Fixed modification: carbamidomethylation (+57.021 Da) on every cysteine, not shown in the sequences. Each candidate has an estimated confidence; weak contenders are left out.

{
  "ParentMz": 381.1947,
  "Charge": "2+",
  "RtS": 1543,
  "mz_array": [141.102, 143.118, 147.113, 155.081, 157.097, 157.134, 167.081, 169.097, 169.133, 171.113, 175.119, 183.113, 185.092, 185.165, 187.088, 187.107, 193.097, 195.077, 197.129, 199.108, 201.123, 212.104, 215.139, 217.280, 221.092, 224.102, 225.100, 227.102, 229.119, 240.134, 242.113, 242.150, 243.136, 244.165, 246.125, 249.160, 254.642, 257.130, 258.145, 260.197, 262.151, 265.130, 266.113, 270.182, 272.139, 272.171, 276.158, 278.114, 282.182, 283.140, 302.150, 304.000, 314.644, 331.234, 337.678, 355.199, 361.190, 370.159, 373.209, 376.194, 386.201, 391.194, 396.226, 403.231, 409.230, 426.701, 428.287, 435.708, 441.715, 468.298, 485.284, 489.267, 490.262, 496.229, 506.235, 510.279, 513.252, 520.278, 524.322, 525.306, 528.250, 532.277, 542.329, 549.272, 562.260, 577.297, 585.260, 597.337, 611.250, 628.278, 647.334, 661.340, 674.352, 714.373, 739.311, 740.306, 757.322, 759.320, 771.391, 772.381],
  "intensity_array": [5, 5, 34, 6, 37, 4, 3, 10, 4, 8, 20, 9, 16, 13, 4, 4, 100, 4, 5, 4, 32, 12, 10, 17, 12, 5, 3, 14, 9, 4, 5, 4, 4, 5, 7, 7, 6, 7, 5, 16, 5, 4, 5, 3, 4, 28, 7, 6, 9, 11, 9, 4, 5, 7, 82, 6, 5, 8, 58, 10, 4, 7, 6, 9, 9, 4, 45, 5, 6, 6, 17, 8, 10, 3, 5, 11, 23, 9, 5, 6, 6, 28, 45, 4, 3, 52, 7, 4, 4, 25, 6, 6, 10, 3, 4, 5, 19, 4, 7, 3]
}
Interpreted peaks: y1 147.11, y2 276.16, y3 373.21, y4 520.28, y5 577.30, y6 674.35, y6^2 337.68, b2 185.09, b3 242.11, y2-18 258.15, y3-18 355.20, b2-18 167.08, b3-18 224.10, a2 157.10, int. PGF 302.15
Best candidate: SPGFPEK
Assignment confidence: 0.99
Monoisotopic mass: 760.3756 Da; Mass error: -0.9 ppm; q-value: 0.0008; Protein's organism: Bos taurus
Looks chimeric with: LGVIEDHSNR (3+), giving b2 171.11, y1 175.12, b3 270.18, y3 376.19, y4 513.25, y5 628.28, y6 757.32

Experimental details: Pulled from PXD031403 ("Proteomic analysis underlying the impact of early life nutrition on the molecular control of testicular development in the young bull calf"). The sample comes from Bos taurus. Experimental condition: material: testes parenchyma. For digestion, trypsin was used. Acquisition details: instrument Q Exactive, fragmentation HCD.